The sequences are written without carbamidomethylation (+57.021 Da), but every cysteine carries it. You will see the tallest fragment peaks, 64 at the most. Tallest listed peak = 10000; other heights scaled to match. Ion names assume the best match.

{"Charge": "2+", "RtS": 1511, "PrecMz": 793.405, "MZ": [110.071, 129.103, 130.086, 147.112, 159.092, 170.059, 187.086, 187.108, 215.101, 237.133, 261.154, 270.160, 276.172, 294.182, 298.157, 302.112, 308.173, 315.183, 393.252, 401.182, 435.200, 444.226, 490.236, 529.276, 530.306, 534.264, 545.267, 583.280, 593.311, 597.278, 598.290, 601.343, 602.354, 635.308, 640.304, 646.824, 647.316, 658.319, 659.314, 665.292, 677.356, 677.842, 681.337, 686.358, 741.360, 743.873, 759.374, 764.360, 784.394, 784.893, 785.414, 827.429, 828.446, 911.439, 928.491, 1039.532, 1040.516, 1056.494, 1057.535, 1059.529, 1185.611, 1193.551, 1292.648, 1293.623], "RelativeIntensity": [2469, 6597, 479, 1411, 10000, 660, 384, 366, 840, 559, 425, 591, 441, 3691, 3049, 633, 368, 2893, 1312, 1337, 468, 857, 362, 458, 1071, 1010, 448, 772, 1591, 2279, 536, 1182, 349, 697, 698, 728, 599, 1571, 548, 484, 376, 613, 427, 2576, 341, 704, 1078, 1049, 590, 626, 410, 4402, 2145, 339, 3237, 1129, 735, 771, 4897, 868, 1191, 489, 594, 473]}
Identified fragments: 147.112 y1 +K; 294.182 y2 +F; 393.252 y3 +V; 530.306 y4 +H; 601.343 y5 +A; 827.429 y7 +PE; 928.491 y8 +T; 1057.535 y9 +E; 1185.611 y10 +K; 593.311 y10^2; 686.358 y11^2 +W; 743.873 y12^2 +D; 215.101 b2 +VD; 401.182 b3 +W; 529.276 b4 +K; 658.319 b5 +E; 759.374 b6 +T; 1056.494 b9 +PEA; 1193.551 b10 +H; 597.278 b10^2; 1292.648 b11 +V; 646.824 b11^2; 129.103 y1-H2O; 130.086 y1-NH3; 276.172 y2-H2O; 1039.532 y9-H2O; 1040.516 y9-NH3; 677.356 y11-H2O^2; 677.842 y11-NH3^2; 640.304 b5-H2O; 741.360 b6-H2O; 187.108 a2; 784.394 precursor-H2O^2; 784.893 precursor-NH3^2; 237.133 internal HV; 302.112 internal DW; 308.173 internal AHV; 315.183 internal WK; 435.200 internal PEAH; 444.226 internal WKE; 534.264 internal PEAHV; 545.267 internal WKET; 681.337 internal PEAHVF; 110.071 imm(H); 159.092 imm(W)
Matches: {"VDWKETPEAHVFK": "99%"}
Modified residues: none
Chemical formula: C74H108N18O21
Theoretical neutral mass: 1584.7936 Da
Share of listed intensity explained: 83%
Residues whose order the peaks leave open: P7-E8

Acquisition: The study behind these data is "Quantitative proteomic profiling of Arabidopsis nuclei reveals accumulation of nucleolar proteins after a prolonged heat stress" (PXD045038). Source species: Arabidopsis thaliana. Sample conditions: strain: Col-0; material: seedling nuclei; time: 15-day-old seedlings; medium: MS medium with 1% sucrose; extract: nuclear protein extract. Enzyme: trypsin. Note that the instrument was Q Exactive Plus.